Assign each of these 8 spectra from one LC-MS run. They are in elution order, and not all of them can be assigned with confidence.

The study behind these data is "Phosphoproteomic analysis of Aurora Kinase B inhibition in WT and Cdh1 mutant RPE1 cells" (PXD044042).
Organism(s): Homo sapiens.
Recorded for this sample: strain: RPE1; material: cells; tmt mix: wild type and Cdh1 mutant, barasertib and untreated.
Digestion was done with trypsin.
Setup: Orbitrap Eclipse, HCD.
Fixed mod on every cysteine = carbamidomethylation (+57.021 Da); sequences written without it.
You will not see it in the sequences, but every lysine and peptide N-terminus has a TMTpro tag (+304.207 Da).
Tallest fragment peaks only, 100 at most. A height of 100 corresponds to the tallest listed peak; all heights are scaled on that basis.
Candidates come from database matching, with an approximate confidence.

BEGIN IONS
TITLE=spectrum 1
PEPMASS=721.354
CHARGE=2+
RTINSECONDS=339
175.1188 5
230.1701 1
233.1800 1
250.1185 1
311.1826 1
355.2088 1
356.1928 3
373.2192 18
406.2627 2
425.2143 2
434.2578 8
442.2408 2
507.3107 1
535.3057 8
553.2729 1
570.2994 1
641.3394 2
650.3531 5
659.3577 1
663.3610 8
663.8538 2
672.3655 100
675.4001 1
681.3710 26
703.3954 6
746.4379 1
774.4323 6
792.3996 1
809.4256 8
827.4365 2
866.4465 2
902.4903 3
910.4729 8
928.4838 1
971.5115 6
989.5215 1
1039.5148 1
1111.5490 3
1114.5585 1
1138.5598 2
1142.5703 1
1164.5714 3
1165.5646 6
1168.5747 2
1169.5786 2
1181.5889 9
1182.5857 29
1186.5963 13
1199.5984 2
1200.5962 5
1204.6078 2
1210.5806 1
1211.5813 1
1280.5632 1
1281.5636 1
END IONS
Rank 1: ETPAAQS(+79.97)PTR
P(correct): 0.99
Assignments: 175.1188: y1 +R, 373.2192: y3 +PT, 434.2578: b1 +E, 535.3057: b2 +T, 703.3954: b4 +PA, 774.4323: b5 +A, 902.4903: b6 +Q, 355.2088: y3-H2O, 356.1928: y3-NH3, 442.2408: y4-H3PO4, 570.2994: y5-H3PO4, 641.3394: y6-H3PO4, 809.4256: y8-H3PO4, 910.4729: y9-H3PO4, 971.5115: b7-H3PO4, 406.2627: a1, 507.3107: a2, 675.4001: a4, 746.4379: a5, 672.3655: precursor-H3PO4(2+)

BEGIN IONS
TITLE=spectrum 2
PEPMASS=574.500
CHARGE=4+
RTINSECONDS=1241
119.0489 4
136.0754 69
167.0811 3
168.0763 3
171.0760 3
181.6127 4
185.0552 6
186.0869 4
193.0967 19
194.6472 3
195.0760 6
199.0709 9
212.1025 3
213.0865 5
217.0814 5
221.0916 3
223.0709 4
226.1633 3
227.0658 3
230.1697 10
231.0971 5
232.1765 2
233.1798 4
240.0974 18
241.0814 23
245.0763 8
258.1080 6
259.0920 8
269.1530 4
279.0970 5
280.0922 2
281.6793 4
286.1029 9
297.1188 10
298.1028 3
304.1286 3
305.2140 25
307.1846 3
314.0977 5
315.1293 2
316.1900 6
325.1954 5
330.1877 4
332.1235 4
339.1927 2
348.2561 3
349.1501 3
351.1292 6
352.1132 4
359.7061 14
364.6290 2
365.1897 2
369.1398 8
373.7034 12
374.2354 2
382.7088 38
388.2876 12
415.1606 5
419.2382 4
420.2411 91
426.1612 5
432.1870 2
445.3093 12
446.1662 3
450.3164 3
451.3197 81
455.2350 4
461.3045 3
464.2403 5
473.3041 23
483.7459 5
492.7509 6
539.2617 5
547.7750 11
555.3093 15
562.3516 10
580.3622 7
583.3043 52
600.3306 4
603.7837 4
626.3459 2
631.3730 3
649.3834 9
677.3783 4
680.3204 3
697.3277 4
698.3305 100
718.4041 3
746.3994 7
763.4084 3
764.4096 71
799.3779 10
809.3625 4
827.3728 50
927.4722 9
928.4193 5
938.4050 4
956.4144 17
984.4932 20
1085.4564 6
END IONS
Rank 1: DYDEEEQGYDS(+79.97)EK
P(correct): 0.99
Assignments: 451.3197: y1 +K, 226.1633: y1(2+), 580.3622: y2 +E, 420.2411: b1 +D, 583.3043: b2 +Y, 698.3305: b3 +D, 827.3728: b4 +E, 956.4144: b5 +E, 1085.4564: b6 +E, 562.3516: y2-H2O, 281.6793: y2-H2O(2+), 649.3834: y3-H3PO4, 325.1954: y3-H3PO4(2+), 764.4096: y4-H3PO4, 382.7088: y4-H3PO4(2+), 927.4722: y5-H3PO4, 464.2403: y5-H3PO4(2+), 984.4932: y6-H3PO4, 492.7509: y6-H3PO4(2+), 680.3204: b3-H2O, 809.3625: b4-H2O, 938.4050: b5-H2O, 555.3093: a2, 799.3779: a4, 928.4193: a5, 186.0869: internal QG, 193.0967: internal GY-CO, 217.0814: internal DE-CO, 221.0916: internal GY, 227.0658: internal DE-H2O, 231.0971: internal EE-CO, 240.0974: internal EQ-H2O, 241.0814: internal EE-H2O, 245.0763: internal DE, 258.1080: internal EQ, 259.0920: internal EE, 279.0970: internal YD, 297.1188: internal EQG-H2O, 315.1293: internal EQG, 349.1501: internal QGY, 136.0754: Imm-Y, 305.2140: tag ion

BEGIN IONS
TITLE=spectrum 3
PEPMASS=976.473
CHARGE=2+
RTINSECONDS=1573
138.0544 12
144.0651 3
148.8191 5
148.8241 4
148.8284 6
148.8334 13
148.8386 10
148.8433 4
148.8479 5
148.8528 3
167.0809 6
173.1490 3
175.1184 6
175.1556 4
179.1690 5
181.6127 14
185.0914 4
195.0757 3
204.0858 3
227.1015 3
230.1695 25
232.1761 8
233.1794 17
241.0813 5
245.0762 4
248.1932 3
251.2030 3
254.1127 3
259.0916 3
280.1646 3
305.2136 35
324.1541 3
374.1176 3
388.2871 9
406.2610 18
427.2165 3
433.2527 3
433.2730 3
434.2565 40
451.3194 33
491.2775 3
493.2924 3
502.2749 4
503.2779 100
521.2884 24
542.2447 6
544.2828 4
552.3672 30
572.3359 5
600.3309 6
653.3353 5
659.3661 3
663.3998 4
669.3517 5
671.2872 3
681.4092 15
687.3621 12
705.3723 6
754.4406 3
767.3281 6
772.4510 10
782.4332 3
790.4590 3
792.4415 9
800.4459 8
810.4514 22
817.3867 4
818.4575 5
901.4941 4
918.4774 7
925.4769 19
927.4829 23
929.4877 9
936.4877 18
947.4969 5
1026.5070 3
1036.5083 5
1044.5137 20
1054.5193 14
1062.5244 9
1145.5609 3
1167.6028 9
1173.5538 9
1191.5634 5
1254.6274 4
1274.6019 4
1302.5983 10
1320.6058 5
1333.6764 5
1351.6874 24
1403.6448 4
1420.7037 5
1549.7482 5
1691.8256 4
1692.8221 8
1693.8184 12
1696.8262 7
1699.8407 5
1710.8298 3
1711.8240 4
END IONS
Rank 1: ES(+79.97)PSLEDEETK
P(correct): 0.95
Next best: ESPS(+79.97)LEDEETK - 0.05
The doubt is over which residue is modified.
Assignments (first sequence): 451.3194: y1 +K, 552.3672: y2 +T, 681.4092: y3 +E, 810.4514: y4 +E, 925.4769: y5 +D, 1054.5193: y6 +E, 1167.6028: y7 +L, 1254.6274: y8 +S, 1351.6874: y9 +P, 434.2565: b1 +E, 663.3998: y3-H2O, 792.4415: y4-H2O, 1036.5083: y6-H2O, 1333.6764: y9-H2O, 1420.7037: y10-H3PO4, 503.2779: b2-H3PO4, 600.3309: b3-H3PO4, 687.3621: b4-H3PO4, 767.3281: b4-H2O, 800.4459: b5-H3PO4, 929.4877: b6-H3PO4, 1044.5137: b7-H3PO4, 1173.5538: b8-H3PO4, 1302.5983: b9-H3PO4, 1403.6448: b10-H3PO4, 406.2610: a1, 927.4829: precursor-H3PO4(2+), 167.0809: internal PS-H2O, 185.0914: internal PS, 241.0813: internal EE-H2O, 245.0762: internal ED, 259.0916: internal EE, 374.1176: internal EDE, 427.2165: internal PSLE, 542.2447: internal PSLED, 671.2872: internal PSLEDE, 305.2136: tag ion

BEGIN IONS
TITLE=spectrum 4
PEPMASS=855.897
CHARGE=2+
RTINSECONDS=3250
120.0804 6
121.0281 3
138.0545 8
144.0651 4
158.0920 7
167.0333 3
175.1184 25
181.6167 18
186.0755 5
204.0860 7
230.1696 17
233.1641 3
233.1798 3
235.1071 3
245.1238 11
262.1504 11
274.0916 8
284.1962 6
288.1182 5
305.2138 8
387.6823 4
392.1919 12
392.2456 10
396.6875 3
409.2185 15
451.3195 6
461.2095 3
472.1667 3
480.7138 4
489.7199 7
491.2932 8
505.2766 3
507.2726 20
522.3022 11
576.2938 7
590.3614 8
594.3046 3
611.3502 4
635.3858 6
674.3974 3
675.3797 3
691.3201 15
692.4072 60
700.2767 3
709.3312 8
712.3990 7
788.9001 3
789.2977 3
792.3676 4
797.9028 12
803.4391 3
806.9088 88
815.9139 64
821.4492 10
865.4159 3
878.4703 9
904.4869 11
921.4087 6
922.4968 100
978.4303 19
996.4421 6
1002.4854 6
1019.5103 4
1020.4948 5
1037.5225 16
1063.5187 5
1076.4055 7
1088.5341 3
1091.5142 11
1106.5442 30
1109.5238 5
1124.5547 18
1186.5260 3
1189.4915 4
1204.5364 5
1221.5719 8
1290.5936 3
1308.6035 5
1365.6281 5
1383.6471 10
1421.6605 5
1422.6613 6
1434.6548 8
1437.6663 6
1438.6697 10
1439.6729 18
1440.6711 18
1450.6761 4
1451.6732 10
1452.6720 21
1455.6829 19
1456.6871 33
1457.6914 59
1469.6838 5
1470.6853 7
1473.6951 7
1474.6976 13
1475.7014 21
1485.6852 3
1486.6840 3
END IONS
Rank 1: SDS(+79.97)DTEGLLFSR
P(correct): 0.98
Assignments: 175.1184: y1 +R, 262.1504: y2 +S, 409.2185: y3 +F, 522.3022: y4 +L, 635.3858: y5 +L, 692.4072: y6 +G, 821.4492: y7 +E, 922.4968: y8 +T, 1037.5225: y9 +D, 392.2456: b1 +S, 507.2726: b2 +D, 789.2977: b4 +S(+79.97)D, 1076.4055: b7 +TEG, 1189.4915: b8 +L, 158.0920: y1-NH3, 245.1238: y2-NH3, 392.1919: y3-NH3, 505.2766: y4-NH3, 674.3974: y6-H2O, 675.3797: y6-NH3, 803.4391: y7-H2O, 904.4869: y8-H2O, 1019.5103: y9-H2O, 1020.4948: y9-NH3, 1106.5442: y10-H3PO4, 1221.5719: y11-H3PO4, 576.2938: b3-H3PO4, 691.3201: b4-H3PO4, 792.3676: b5-H3PO4, 921.4087: b6-H3PO4, 978.4303: b7-H3PO4, 1091.5142: b8-H3PO4, 806.9088: precursor-H3PO4(2+), 235.1071: internal FS, 284.1962: internal GLL, 288.1182: internal TEG, 120.0804: Imm-F, 305.2138: tag ion

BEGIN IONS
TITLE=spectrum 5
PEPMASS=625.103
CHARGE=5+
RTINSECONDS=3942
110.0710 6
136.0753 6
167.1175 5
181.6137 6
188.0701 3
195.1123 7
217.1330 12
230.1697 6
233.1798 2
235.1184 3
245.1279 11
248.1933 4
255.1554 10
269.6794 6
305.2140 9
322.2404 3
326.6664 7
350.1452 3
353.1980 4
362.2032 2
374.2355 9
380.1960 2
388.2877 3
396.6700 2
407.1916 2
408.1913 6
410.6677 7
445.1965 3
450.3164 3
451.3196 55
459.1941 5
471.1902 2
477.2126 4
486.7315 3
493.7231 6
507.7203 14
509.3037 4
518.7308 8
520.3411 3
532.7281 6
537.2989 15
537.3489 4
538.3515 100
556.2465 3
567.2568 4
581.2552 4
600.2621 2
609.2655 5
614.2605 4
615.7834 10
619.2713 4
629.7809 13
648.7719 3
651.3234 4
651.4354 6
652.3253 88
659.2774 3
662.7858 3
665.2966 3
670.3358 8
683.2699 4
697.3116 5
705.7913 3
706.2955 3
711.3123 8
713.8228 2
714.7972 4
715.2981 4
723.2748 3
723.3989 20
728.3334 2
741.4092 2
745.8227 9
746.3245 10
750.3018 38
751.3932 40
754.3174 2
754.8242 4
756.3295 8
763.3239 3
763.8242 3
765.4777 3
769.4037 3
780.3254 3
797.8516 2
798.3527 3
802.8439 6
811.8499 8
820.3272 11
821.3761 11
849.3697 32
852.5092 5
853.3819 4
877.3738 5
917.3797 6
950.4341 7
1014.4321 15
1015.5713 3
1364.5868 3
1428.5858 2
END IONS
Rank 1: S(+79.97)YDVPPPPM(+15.99)EPDHPFYSNISK
P(correct): 0.90
Assignments: 451.3196: y1 +K, 538.3515: y2 +S, 269.6794: y2(2+), 651.4354: y3 +I, 765.4777: y4 +N, 852.5092: y5 +S, 1015.5713: y6 +Y, 750.3018: b3 +S(+79.97)YD, 849.3697: b4 +V, 520.3411: y2-H2O, 374.2355: y4-H2O(2+), 537.2989: b2-H3PO4, 652.3253: b3-H3PO4, 751.3932: b4-H3PO4, 821.3761: a4, 167.1175: internal PP-CO, 195.1123: internal PP, 217.1330: internal PF-CO, 235.1184: internal HP, 245.1279: internal PF, 350.1452: internal PDH, 408.1913: internal PFY, 471.1902: internal PPM(+15.99)E, 609.2655: internal PFYSN, 665.2966: internal PPPPM(+15.99)E, 683.2699: internal PPM(+15.99)EPD, 723.2748: internal PM(+15.99)EPDH, 110.0710: Imm-H, 136.0753: Imm-Y, 305.2140: tag ion

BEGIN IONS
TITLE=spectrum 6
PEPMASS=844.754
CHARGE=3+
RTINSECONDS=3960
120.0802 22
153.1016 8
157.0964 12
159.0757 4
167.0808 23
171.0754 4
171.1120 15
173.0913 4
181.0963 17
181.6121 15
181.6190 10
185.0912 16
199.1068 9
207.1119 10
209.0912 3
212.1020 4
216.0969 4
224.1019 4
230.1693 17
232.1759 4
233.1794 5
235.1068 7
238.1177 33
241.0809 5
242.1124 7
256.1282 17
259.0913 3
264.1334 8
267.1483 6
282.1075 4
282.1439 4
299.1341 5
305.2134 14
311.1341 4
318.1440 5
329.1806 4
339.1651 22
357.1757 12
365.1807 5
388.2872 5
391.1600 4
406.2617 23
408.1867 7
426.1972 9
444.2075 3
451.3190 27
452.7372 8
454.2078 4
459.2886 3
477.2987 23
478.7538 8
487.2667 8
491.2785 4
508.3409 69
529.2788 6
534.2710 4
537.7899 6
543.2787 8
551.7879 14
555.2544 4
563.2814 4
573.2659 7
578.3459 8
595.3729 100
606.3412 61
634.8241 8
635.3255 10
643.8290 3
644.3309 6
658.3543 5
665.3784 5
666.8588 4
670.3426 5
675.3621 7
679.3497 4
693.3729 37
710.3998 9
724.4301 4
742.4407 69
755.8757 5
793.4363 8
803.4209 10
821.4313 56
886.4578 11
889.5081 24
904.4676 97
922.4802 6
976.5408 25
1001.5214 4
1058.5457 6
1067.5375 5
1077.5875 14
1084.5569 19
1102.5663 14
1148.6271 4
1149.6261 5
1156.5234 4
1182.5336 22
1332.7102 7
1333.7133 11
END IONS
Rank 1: TAESQT(+79.97)PTPSATSFFSGK
P(correct): 0.85
Next best: TAESQTPT(+79.97)PSATSFFSGK - 0.15
The doubt is over which residue is modified.
Assignments (first sequence): 451.3190: y1 +K, 508.3409: y2 +G, 595.3729: y3 +S, 742.4407: y4 +F, 889.5081: y5 +F, 976.5408: y6 +S, 1077.5875: y7 +T, 1148.6271: y8 +A, 1332.7102: y10 +PS, 666.8588: y10(2+), 406.2617: b1 +T, 477.2987: b2 +A, 606.3412: b3 +E, 693.3729: b4 +S, 821.4313: b5 +Q, 724.4301: y4-H2O, 459.2886: b2-H2O, 675.3621: b4-H2O, 803.4209: b5-H2O, 904.4676: b6-H3PO4, 1001.5214: b7-H3PO4, 1102.5663: b8-H3PO4, 1182.5336: b8-H2O, 578.3459: a3, 665.3784: a4, 793.4363: a5, 157.0964: internal PS-CO, 159.0757: internal SA, 167.0808: internal PS-H2O, 171.1120: internal PT-CO, 173.0913: internal AT, 181.0963: internal PT-H2O, 185.0912: internal PS, 199.1068: internal PT, 207.1119: internal SF-CO, 216.0969: internal SQ, 235.1068: internal SF, 238.1177: internal PSA-H2O, 256.1282: internal PSA, 357.1757: internal TPSA, 444.2075: internal PSATS, 120.0802: Imm-F, 305.2134: tag ion, 1149.6261: y8 M+1, 1333.7133: y10 M+1

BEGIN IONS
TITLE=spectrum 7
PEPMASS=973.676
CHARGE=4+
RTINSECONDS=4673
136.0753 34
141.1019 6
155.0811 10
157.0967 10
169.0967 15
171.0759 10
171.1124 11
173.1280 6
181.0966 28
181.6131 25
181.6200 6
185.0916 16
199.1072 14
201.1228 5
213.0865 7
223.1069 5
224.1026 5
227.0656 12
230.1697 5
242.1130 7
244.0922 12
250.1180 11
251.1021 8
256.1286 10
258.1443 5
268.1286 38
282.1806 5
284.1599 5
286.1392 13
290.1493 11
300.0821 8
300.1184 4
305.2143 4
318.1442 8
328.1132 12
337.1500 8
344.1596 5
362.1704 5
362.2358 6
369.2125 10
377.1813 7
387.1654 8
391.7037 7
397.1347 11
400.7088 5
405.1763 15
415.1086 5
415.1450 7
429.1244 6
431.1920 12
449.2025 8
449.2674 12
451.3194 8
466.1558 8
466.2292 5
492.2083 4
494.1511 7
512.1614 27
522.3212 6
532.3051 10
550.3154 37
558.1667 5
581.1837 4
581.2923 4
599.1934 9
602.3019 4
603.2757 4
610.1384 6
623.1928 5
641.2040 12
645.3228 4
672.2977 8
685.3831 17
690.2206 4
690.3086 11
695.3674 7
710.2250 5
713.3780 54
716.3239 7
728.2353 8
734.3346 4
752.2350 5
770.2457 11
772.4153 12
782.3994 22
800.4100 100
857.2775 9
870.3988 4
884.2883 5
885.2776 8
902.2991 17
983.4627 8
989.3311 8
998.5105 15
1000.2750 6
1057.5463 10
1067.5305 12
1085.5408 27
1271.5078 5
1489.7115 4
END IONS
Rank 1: GSTYSPTSPGYSPTSPTYSLTSPAISPDDS(+79.97)DEEN
P(correct): 0.80
Next best: GSTYSPTSPGYSPTSPTYSLTSPAIS(+79.97)PDDSDEEN - 0.05
The doubt is over which residue is modified.
Assignments (first sequence): 1000.2750: y8, 362.2358: b1 +G, 449.2674: b2 +S, 550.3154: b3 +T, 713.3780: b4 +Y, 800.4100: b5 +S, 998.5105: b7 +PT, 1085.5408: b8 +S, 1489.7115: b12, 244.0922: y2-H2O, 690.2206: y6-H3PO4, 902.2991: y8-H3PO4, 989.3311: y9-H3PO4, 532.3051: b3-H2O, 695.3674: b4-H2O, 782.3994: b5-H2O, 1067.5305: b8-H2O, 522.3212: a3, 685.3831: a4, 772.4153: a5, 1057.5463: a8, 224.1026: internal SPG-H2O, 242.1130: internal SPG, 256.1286: internal SPA, 268.1286: internal SPT-H2O, 282.1806: internal PAI, 286.1392: internal SPT, 300.1184: internal SPD, 318.1442: internal PGY, 328.1132: internal PDD, 344.1596: internal PTY-H2O, 362.1704: internal PTY, 369.2125: internal SPAI, 405.1763: internal SPGY, 415.1450: internal SPDD, 449.2025: internal TYSP, 581.2923: internal PAISPD, 603.2757: internal PTSPGY, 610.1384: internal PDDS(+79.97)D, 136.0753: Imm-Y, 305.2143: tag ion

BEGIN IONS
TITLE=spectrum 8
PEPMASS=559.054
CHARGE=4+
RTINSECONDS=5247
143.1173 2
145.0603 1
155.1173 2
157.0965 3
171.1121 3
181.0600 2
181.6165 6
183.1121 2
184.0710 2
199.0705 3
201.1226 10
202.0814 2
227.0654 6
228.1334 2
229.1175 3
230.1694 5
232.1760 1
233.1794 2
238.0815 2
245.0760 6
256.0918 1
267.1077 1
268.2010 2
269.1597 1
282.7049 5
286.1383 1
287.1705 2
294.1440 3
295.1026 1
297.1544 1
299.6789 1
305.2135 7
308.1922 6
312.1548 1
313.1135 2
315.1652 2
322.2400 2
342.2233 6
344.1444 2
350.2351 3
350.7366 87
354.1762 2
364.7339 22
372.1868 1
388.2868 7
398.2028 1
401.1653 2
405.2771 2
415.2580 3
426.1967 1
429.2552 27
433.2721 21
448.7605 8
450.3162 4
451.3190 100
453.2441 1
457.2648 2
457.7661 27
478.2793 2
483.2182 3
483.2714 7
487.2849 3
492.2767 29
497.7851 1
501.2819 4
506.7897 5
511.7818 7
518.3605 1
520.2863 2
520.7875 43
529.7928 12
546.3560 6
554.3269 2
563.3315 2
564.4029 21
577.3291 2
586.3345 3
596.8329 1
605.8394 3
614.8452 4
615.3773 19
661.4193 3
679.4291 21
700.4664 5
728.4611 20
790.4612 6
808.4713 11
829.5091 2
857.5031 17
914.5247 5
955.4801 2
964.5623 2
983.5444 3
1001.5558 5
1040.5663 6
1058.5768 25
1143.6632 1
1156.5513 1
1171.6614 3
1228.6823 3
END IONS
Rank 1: QLS(+79.97)LEGSGLGVEDLK
P(correct): 0.99
Assignments: 451.3190: y1 +K, 564.4029: y2 +L, 282.7049: y2(2+), 679.4291: y3 +D, 808.4713: y4 +E, 964.5623: y6 +GV, 433.2721: b1 +Q, 546.3560: b2 +L, 955.4801: b5 +S(+79.97)LE, 1156.5513: b8 +GSG, 661.4193: y3-H2O, 790.4612: y4-H2O, 615.3773: b3-H3PO4, 728.4611: b4-H3PO4, 857.5031: b5-H3PO4, 914.5247: b6-H3PO4, 1001.5558: b7-H3PO4, 1058.5768: b8-H3PO4, 1171.6614: b9-H3PO4, 1228.6823: b10-H3PO4, 405.2771: a1, 518.3605: a2, 184.0710: internal GSG-H2O, 202.0814: internal GSG, 228.1334: internal GLG, 286.1383: internal GVE, 315.1652: internal GSGL, 344.1444: internal VED, 401.1653: internal GVED, 305.2135: tag ion